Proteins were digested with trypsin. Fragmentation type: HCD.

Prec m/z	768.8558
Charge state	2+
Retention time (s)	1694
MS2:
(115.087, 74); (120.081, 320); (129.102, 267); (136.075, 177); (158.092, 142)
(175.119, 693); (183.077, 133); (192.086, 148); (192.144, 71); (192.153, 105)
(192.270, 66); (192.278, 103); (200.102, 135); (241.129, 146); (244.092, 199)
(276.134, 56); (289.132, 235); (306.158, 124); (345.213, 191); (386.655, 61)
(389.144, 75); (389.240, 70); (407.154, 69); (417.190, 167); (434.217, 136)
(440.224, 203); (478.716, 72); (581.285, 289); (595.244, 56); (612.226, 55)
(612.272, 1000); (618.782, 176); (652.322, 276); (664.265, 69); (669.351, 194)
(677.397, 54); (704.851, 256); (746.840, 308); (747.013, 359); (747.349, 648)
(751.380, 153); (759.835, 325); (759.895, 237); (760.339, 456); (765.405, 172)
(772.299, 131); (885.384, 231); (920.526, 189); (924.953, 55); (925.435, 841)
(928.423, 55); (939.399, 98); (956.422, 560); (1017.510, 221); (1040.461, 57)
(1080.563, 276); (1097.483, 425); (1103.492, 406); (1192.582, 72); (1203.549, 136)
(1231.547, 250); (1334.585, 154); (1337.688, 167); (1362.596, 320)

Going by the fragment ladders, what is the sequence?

A precursor at m/z 768.8558 with charge 2+ means a neutral mass of 1535.697 Da.

y series, C-terminal end first, starting from the mass of water plus a proton (19.018):
y1 175.119: +156.101 = R
y2 306.158: +131.039 = M
y3 434.217: +128.059 = Q
y4 581.285: +147.068 = F
y5 652.322: +71.037 = A
y6 765.405: +113.083 = L/I
y7 925.435: +160.030 = C(+57.02)
y8 1040.461: +115.026 = D
y9 1097.483: +57.022 = G
Step from the last y ion to MH+: 439.22 = unidentified residues

In the b series, reading runs from the N-terminus and begins at a proton (1.007):
b(n) 183.077: +182.070 = unidentified residues
b(n) 440.224: +257.147 = a mass that would fit E + K, or R + T
b(n) 612.272: +172.048 = a mass that would fit D + G
b(n) 772.299: +160.027 = C(+57.02)
b(n) 885.384: +113.085 = L/I
b(n) 956.422: +71.038 = A
b(n) 1103.492: +147.070 = F
b(n) 1231.547: +128.055 = Q
b(n) 1362.596: +131.049 = M
Subtracting water and the last b ion from MH+: 156.10 = R

These singly charged ions give only part of the sequence: [182.070 Da][257.147 Da]GDC(+57.02)LAFQMR. Read L as L or I.

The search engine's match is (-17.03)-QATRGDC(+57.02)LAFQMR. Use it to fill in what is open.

- (-17.03)-QA: calculated 182.069, observed 182.070
- TR: calculated 257.149, observed 257.147
Calculated mass 1535.697 Da; observed 1535.697 Da.

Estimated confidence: 0.99
Labelled peaks: Imm-F (120.081) | y1-NH3 (158.092) | y1 (175.119) | b2 (183.077) | int(FQ) (276.134) | y2-NH3 (289.132) | y2 (306.158) | b7++ (386.655) | y3-NH3 (417.190) | y3 (434.217) | b4 (440.224) | b9++ (478.716) | y4 (581.285) | b6-NH3 (595.244) | b6 (612.272) | y10-NH3++ (618.782) | y5 (652.322) | p-NH3++ (760.339) | y6 (765.405) | b7 (772.299) | b8 (885.384) | y7 (925.435) | a9 (928.423) | b9-NH3 (939.399) | b9 (956.422) | y8 (1040.461) | y9 (1097.483) | b10 (1103.492) | a11 (1203.549) | b11 (1231.547) | a12 (1334.585) | b12 (1362.596)